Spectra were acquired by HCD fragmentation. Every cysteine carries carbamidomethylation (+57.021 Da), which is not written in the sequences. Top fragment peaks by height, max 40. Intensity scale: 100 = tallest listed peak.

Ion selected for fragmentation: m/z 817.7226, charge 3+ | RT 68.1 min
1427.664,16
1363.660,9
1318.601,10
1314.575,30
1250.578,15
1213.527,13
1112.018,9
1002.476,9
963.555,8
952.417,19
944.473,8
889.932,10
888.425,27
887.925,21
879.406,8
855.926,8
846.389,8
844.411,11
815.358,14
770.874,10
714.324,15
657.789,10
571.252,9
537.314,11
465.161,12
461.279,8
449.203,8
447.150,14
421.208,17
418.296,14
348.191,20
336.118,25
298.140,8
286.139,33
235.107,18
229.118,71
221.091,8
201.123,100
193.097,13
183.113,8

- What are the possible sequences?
  VEGYDISFLITNFHTEQM[+15.9949]YK
How sure: almost certain, 99%

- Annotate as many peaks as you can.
  815.358 y6, 952.417 y7, 1213.527 y9, 1314.575 y10, 657.789 y10++, 1427.664 y11, 770.874 y12++, 844.411 y13++, 887.925 y14++, 944.473 y15++, 1112.018 y18++, 229.118 b2, 286.139 b3, 449.203 b4, 888.425 y7-CH4SO, 1250.578 y10-CH4SO, 1363.660 y11-CH4SO, 855.926 y14-CH4SO++, 879.406 y14-NH3++, 201.123 a2, 421.208 a4, 193.097 GY-CO internal, 221.091 GY internal, 235.107 SF internal, 336.118 GYD internal, 348.191 ISF internal, 465.161 EGYD internal

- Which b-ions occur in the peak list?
  b2, b3 and b4.

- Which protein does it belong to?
  Actin-related protein 2/3 complex subunit 4 (ARPC4, P59998), residues 109 to 128.

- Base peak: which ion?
  m/z 201.123 is identified as a2, representing the first 2 residues (VE), charge 1+, minus CO.